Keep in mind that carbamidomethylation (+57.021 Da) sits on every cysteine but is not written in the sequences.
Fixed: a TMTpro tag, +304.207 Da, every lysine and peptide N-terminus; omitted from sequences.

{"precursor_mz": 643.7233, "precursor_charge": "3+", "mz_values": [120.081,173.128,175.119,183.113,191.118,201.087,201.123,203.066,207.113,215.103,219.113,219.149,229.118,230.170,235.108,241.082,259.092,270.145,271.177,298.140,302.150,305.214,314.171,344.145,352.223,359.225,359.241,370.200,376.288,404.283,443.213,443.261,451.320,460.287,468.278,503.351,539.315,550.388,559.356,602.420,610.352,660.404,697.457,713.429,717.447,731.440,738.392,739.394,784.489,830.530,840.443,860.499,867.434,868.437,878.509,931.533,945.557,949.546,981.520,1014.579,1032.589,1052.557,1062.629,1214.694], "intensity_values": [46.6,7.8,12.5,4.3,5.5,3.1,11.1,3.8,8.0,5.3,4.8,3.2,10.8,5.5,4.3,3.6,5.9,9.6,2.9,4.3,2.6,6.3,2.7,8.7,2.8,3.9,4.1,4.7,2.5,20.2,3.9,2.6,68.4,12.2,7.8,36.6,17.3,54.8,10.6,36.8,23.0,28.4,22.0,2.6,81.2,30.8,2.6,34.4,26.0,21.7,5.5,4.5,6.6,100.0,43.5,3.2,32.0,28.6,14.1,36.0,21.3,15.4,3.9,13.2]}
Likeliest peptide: VVVDLDSLSFVK [confident, 99%]
Calculated mass: 1928.1480 Da
Explained intensity: 56%
Backbone bonds with an ion: 11 of 11
Species: Python bivittatus
Neutral mass: 1928.148 Da
Order taken from the database: none
Fragment ions:
717.45: b4
451.32: y1
550.39: y2
120.08: Imm-F
602.42: b3
503.35: b2
1014.58: b7-H2O
945.56: b6
784.49: y4
697.46: y3
830.53: b5
1032.59: b7
404.28: b1
1214.69: b9-H2O
201.12: internal-SL
229.12: internal-DL
344.15: internal-DLD
207.11: internal-SF-CO
173.13: internal-SL-CO
305.21: tag ion
215.10: internal-VD
235.11: internal-SF
183.11: internal-SL-H2O
443.21: internal-VDLD
203.07: internal-DS
314.17: internal-VVD
376.29: a1

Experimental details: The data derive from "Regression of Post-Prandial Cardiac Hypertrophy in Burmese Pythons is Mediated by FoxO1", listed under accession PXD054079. Sampled organism(s): Python bivittatus. Sample details: material: heart ventricle tissue; mixed: pooled feeding timepoints (TMT multiplex). The digestion used trypsin. Measurements were performed with Q Exactive HF-X as the instrument. These are deconvoluted peaks, so an ion of higher charge, the precursor included, can appear at its 1+ m/z.